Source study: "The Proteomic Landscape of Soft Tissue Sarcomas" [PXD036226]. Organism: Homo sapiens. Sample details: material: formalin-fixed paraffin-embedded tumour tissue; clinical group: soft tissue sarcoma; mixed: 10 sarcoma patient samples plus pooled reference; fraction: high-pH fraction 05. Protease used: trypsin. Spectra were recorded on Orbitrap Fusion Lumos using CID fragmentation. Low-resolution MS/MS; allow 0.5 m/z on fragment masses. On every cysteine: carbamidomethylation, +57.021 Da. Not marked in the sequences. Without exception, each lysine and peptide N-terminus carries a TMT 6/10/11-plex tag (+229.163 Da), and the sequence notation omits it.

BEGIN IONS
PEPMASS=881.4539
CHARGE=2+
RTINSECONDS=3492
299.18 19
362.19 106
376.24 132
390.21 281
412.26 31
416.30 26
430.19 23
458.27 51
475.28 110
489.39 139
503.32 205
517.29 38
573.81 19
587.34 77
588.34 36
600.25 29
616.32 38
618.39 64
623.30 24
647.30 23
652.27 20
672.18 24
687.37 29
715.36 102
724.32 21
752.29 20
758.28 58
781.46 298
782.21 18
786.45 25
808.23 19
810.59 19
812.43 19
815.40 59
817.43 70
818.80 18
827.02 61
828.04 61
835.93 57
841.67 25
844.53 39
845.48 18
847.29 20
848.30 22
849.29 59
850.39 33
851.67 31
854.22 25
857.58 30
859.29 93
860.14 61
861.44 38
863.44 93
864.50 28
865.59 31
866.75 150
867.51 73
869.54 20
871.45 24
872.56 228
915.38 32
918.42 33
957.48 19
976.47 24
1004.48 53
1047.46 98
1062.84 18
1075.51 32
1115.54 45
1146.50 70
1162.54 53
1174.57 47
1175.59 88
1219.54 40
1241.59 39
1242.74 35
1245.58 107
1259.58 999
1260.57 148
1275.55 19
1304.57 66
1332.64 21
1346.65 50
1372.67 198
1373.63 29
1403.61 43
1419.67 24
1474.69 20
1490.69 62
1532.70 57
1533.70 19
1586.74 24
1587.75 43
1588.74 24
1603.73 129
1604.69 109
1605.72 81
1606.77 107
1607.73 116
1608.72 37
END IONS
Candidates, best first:
#1 CLPSACEVVTGSPR	0.99
Mods: only the fixed ones; Molecular formula: C70[13C]4H125N20[15N]O24S2; Precursor mass error: +10.2 ppm; Explained intensity: 50%; Bond coverage: 13 of 13; Protein match: von Willebrand factor (VWF, P04275); Position in protein: 2494-2507; Measured neutral mass: 1760.893 Da; Order taken from the database: none
Fragment assignments: a(1) (362.19); b(1) (390.21); y(4) (416.30); a(2) (475.28); b(2) (503.32); y(5) (517.29); b(3) (600.25); y(6) (616.32); b(4) (687.37); y(7) (715.36); b(5) (758.28); y(8) (844.53); y(8)+i (845.48); parent-H2O(2+) (872.56); b(6) (918.42); y(9) (1004.48); b(7) (1047.46); y(10) (1075.51); b(8) (1146.50); y(11) (1162.54); y(12)-H2O (1241.59); y(12)-H2O+i (1242.74); b(9) (1245.58); y(12) (1259.58); y(12)+i (1260.57); b(10) (1346.65); y(13) (1372.67); y(13)+i (1373.63); b(11) (1403.61); b(12) (1490.69); b(13) (1587.75); b(13)+i (1588.74)